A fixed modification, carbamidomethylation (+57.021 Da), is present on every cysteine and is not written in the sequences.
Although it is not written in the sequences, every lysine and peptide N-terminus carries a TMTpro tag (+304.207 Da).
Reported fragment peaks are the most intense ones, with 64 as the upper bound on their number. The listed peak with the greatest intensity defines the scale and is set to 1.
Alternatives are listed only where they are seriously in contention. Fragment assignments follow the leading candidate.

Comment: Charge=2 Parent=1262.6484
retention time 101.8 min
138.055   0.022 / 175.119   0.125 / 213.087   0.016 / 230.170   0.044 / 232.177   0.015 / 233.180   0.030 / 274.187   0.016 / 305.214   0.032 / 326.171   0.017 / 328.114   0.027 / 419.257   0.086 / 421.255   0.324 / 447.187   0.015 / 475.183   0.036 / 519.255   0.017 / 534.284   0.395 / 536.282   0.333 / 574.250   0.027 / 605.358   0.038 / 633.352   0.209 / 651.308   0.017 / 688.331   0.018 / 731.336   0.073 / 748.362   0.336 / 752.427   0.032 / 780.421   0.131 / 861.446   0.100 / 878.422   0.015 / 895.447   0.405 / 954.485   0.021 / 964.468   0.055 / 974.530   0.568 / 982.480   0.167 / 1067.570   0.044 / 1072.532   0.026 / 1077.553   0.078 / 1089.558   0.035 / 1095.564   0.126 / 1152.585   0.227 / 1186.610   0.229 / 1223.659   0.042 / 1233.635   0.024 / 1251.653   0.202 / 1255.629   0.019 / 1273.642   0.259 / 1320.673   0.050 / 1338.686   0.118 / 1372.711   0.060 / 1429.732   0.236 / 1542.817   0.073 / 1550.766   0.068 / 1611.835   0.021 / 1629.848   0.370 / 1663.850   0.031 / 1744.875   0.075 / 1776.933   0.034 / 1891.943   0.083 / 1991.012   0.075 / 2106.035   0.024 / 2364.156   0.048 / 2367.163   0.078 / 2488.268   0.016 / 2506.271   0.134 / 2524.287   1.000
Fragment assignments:
175.119 y1 +R
274.187 y2 +V
421.255 y3 +F
536.282 y4 +D
651.308 y5 +D
748.362 y6 +P
861.446 y7 +L
974.530 y8 +L
1089.558 y9 +D
1186.610 y10 +P
1273.642 y11 +S
1372.711 y12 +V
1429.732 y13 +G
1542.817 y14 +L
1629.848 y15 +S
1744.875 y16 +D
1891.943 y17 +F
1991.012 y18 +V
2106.035 y19 +D
419.257 b1 +N
534.284 b2 +D
633.352 b3 +V
780.421 b4 +F
895.447 b5 +D
982.480 b6 +S
1095.564 b7 +L
1152.585 b8 +G
1251.653 b9 +V
1338.686 b10 +S
1550.766 b12 +PD
1663.850 b13 +L
1776.933 b14 +L
519.255 y4-NH3
731.336 y6-NH3
1072.532 y9-NH3
1255.629 y11-H2O
1611.835 y15-H2O
878.422 b5-NH3
964.468 b6-H2O
1077.553 b7-H2O
1233.635 b9-H2O
1320.673 b10-H2O
605.358 a3
752.427 a4
954.485 a6
1067.570 a7
1223.659 a9
2524.287 p
213.087 int. PD
326.171 int. PDL
328.114 int. PDD
475.183 int. PDDF
574.250 int. PDDFV
305.214 cleaved tag
Assignment: NDVFDSLGVSPDLLPDDFVR
Confidence: 0.99
Modifications: only the fixed ones
Molecular formula: C107[13C]7H175N25[15N]2O37
Error: +0.2 ppm
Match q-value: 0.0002
Species: Rattus norvegicus
Observed mass: 2523.282 Da

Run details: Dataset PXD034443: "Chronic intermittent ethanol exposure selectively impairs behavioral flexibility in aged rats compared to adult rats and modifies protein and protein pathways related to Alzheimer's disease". Derived from Rattus norvegicus. Conditions of this sample: material: hippocampus; time: aged (70 weeks old at start); tmt mix: ethanol gavage and water gavage rats; fraction: 21. Digest: trypsin. Mass spectrometer used: Q Exactive HF.